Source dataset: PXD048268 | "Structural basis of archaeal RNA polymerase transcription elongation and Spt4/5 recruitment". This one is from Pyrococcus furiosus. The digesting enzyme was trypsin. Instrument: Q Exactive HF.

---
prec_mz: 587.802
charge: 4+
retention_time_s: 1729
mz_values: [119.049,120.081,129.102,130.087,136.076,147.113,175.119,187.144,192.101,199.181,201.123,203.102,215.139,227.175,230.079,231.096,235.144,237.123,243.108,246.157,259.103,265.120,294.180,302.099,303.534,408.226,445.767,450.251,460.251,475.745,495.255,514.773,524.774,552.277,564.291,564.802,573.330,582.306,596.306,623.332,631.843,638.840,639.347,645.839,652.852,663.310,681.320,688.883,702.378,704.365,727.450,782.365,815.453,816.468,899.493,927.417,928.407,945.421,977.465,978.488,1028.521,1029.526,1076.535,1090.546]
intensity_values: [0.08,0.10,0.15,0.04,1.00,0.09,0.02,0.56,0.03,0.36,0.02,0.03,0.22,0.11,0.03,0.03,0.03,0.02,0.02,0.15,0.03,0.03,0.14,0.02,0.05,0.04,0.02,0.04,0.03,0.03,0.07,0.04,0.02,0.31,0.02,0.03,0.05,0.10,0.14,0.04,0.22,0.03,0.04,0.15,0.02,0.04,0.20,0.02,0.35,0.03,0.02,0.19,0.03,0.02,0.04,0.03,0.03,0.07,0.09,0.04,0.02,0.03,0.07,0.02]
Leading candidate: TIVRKEGDEYVIYTEGSNFK
Est. probability: 99%
Other candidates: none close
PTMs: none; Molecular formula: C105H162N26O35; Monoisotopic mass: 2347.1696 Da; Explained intensity: 69%; Backbone bonds with an ion: 14 of 19; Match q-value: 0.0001; Taxon: Pyrococcus furiosus
Matched peaks: 120.081 -> imm F, 129.102 -> y1-H2O, 130.087 -> y1-NH3, 136.076 -> imm Y, 147.113 -> y1, 187.144 -> a2, 203.102 -> int. TE-CO, 215.139 -> b2, 231.096 -> int. TE, 237.123 -> int. YT-CO, 259.103 -> int. GSN, 265.120 -> int. YT, 294.180 -> y2, 302.099 -> int. EGD, 408.226 -> y3, 450.251 -> b8²⁺, 495.255 -> y4, 514.773 -> b9²⁺, 552.277 -> y5, 596.306 -> b10²⁺, 645.839 -> b11²⁺, 663.310 -> y6-H2O, 681.320 -> y6, 702.378 -> b12²⁺, 727.450 -> b6, 782.365 -> y7, 899.493 -> b8, 927.417 -> y8-H2O, 928.407 -> y8-NH3, 945.421 -> y8